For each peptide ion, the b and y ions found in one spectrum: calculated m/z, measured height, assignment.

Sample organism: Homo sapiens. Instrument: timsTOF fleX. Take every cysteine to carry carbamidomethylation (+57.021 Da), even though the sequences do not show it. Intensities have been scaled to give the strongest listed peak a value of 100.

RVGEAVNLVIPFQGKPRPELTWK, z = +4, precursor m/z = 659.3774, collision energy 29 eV
420.2403	84 b_8^2,
442.2408	57 b_4,
469.7745	84 b_9^2,
513.2780	59 b_5,
670.3777	48 y_11^2,
726.3893	100 b_7,
792.4383	81 y_13^2,
839.4734	46 b_8,
848.9803	97 y_14^2,
898.5145	58 y_15^2,
938.5418	58 b_9,
955.0565	54 y_16^2,
1026.5731	10 y_8

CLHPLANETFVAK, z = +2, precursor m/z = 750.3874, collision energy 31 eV
274.1220	24 b_2,
317.2183	31 y_3,
411.1809	100 b_3,
464.2867	22 y_4,
508.2337	22 b_4,
565.3344	25 y_5,
621.3177	39 b_5,
692.3549	4 b_6,
694.3770	9 y_6,
806.3978	25 b_7,
808.4199	25 y_7,
879.4570	14 y_8,
935.4404	18 b_8,
992.5411	20 y_9,
1036.4880	15 b_9,
1089.5939	51 y_10,
1183.5564	20 b_10,
1226.6528	14 y_11,
1282.6249	13 b_11,
1353.6620	7 b_12

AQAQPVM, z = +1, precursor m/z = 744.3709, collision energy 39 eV
200.1030	100 b_2,
271.1401	36 b_3,
346.1795	60 y_3,
399.1987	73 b_4,
474.2381	9 y_4,
496.2514	31 b_5,
545.2752	86 y_5,
595.3198	34 b_6

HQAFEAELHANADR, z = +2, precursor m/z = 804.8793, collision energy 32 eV
266.1248	18 b_2,
337.1619	51 b_3,
475.2259	76 y_4,
484.2303	72 b_4,
546.2631	73 y_5,
613.2729	58 b_5,
683.3220	11 y_6,
684.3100	100 b_6,
796.4060	47 y_7,
813.3526	55 b_7,
926.4366	42 b_8,
996.4857	49 y_9,
1125.5283	9 y_10,
1434.6396	22 b_13,
1471.6924	26 y_13

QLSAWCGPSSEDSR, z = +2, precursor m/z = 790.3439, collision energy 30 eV
586.2984	78 b_5,
777.3373	47 y_7,
834.3588	100 y_8,
994.3895	40 y_9,
1251.5059	83 y_11

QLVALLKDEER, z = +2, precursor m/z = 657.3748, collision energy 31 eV
242.1499	43 b_2,
304.1616	58 y_2,
412.2554	67 b_4,
525.3395	43 b_5,
548.2311	66 y_4,
638.4236	31 b_6,
676.3260	100 y_5,
789.4101	66 y_6,
881.5455	41 b_8,
902.4942	40 y_7,
973.5313	54 y_8,
1072.5997	31 y_9

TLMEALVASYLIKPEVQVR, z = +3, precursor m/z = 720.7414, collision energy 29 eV
215.1390	48 b_2,
346.1795	34 b_3,
364.2085	13 y_6^2,
402.2459	46 y_3,
475.2221	25 b_4,
541.3400	46 y_9^2,
546.2592	31 b_5,
622.8717	37 y_10^2,
659.3433	33 b_6,
666.3877	58 y_11^2,
701.9062	46 y_12^2,
727.4097	58 y_6,
751.4405	48 y_13^2,
758.4117	31 b_7,
807.9825	44 y_14^2,
829.4488	38 b_8,
843.5011	40 y_15^2,
855.5047	25 y_7,
908.0223	100 y_16^2,
968.5887	8 y_8,
973.5426	49 y_17^2,
1305.7123	30 b_12,
1402.8053	11 y_12

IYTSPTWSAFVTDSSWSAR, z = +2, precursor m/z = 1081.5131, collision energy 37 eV
808.3584	100 y_7,
849.4141	80 b_7,
909.4061	52 y_8,
936.4462	55 b_8,
1154.5516	51 b_10,
1226.5801	63 y_11,
1469.6947	41 b_13

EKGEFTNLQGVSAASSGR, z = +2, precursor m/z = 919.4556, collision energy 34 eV
734.3792	7 y_8,
791.4006	26 y_9,
919.4520	100 b_8,
919.4592	52 y_10,
1032.5432	17 y_11,
1047.5105	5 b_9,
1247.6339	20 y_13,
1361.6696	18 b_13

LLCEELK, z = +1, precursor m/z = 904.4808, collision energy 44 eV
387.2061	42 b_3,
389.2395	43 y_3,
516.2487	68 b_4,
518.2820	54 y_4,
645.2913	100 b_5,
678.3127	53 y_5,
758.3753	53 b_6,
791.3968	74 y_6

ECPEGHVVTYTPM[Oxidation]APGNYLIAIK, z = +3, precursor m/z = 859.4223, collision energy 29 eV
290.0805	49 b_2,
331.2340	59 y_3,
444.3181	34 y_4,
454.7002	46 b_8^2,
494.7949	61 y_9^2,
530.3135	48 y_10^2,
573.1973	19 b_5,
586.7557	43 b_10^2,
637.2795	100 b_11^2,
652.3575	98 y_12^2,
702.8814	53 y_13^2,
710.2562	41 b_6,
784.4131	65 y_14^2,
794.8422	6 b_14^2,
809.3246	49 b_7,
834.9369	63 y_15^2,
891.5298	56 y_8,
908.3931	41 b_8,
988.5826	62 y_9,
1009.4407	44 b_9,
1059.6198	18 y_10,
1144.0931	34 y_21^2,
1172.5040	39 b_10,
1206.6552	51 y_11,
1273.5518	49 b_11,
1303.7079	34 y_12

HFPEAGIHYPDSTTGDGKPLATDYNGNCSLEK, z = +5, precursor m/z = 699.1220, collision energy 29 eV
285.1346	51 b_2,
445.2194	65 b_8^2,
575.2775	100 b_10^2,
582.2671	60 b_5,
636.3021	70 y_5,
676.3069	72 b_12^2,
726.8307	85 b_13^2,
807.3665	44 y_7,
921.4095	7 y_8,
1199.4998	34 y_10

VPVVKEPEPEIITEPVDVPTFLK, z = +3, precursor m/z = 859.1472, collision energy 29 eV
296.1969	67 b_3,
395.2653	76 b_4,
508.2948	19 y_9^2,
523.3602	47 b_5,
572.8160	95 y_10^2,
605.3657	55 y_5,
609.3425	100 b_11^2,
623.3399	77 y_11^2,
652.4028	39 b_6,
665.8845	53 b_12^2,
679.8820	63 y_12^2,
704.4341	23 y_6,
716.4083	66 b_13^2,
736.4240	41 y_13^2,
780.9296	74 b_14^2,
819.4611	63 y_7,
829.4560	86 b_15^2,
849.4716	61 y_15^2,
878.4982	48 b_8,
878.9902	84 b_16^2,
918.5295	36 y_8,
936.5037	51 b_17^2,
986.0379	34 b_18^2,
1015.5823	93 y_9,
1091.0881	70 y_19^2,
1104.5935	58 b_10,
1144.6249	8 y_10,
1158.6223	47 b_21^2,
1245.6725	50 y_11,
1330.7617	50 b_12